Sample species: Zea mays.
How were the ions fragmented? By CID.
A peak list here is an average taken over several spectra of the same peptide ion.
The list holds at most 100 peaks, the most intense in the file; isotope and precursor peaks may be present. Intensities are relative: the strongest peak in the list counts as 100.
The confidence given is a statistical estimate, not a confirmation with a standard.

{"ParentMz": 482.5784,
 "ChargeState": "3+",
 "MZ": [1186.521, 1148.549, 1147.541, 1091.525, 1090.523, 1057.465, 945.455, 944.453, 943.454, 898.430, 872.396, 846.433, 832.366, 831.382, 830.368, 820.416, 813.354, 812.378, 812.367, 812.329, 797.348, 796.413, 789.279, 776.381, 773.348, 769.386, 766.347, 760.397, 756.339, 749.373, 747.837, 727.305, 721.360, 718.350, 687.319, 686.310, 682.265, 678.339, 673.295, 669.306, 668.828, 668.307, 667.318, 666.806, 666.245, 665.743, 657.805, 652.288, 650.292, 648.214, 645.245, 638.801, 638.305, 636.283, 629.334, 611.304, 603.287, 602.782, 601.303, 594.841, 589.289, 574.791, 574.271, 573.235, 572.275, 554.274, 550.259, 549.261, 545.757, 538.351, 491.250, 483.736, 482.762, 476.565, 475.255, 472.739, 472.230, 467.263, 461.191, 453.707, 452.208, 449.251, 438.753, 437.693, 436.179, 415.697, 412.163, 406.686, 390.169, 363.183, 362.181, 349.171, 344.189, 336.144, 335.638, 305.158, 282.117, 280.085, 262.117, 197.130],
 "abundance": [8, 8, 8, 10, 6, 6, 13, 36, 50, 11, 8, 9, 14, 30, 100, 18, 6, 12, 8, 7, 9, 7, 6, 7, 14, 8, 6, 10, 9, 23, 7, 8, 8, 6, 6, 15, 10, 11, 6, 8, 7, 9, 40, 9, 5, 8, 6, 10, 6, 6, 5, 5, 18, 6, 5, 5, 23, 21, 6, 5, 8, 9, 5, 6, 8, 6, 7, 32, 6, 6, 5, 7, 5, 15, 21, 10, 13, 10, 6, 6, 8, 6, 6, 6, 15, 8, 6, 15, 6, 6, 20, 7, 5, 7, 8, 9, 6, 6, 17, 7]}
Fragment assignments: {"830.37": "y7", "943.45": "y8", "944.45": "y8 iso1", "549.26": "y4", "831.38": "y7 iso1", "603.29": "y11++ iso1", "602.78": "y11++", "638.31": "y12++", "262.12": "internal GGF", "686.31": "y5", "436.18": "y3", "406.69": "y7-H2O++", "476.57": "p-H2O+++", "773.35": "y6", "472.23": "y8++", "945.46": "y8 iso2", "472.74": "y8++ iso1", "760.40": "b9", "668.31": "y5-H2O", "666.81": "y13++", "669.31": "y5-H2O iso1", "812.37": "y7-H2O", "1147.54": "y10", "1186.52": "y11-H2O", "415.70": "y7++", "1148.55": "y10 iso1", "550.26": "y4 iso1", "657.81": "y13-H2O++", "1090.52": "y9", "282.12": "internal GSH", "650.29": "b13++", "687.32": "y5 iso1", "545.76": "y9++", "813.35": "y7-NH3", "574.27": "y10++", "638.80": "y12++ iso1"}
Possible sequences:
* IGAGGFIGSHLC(cam)EK 0.99
Modified residues: carbamidomethylation on C12; Formula: C63H100N18O19S; Monoisotopic mass: 1444.7133 Da; Cleavages seen: 12 of 13; Order taken from the database: C12-E13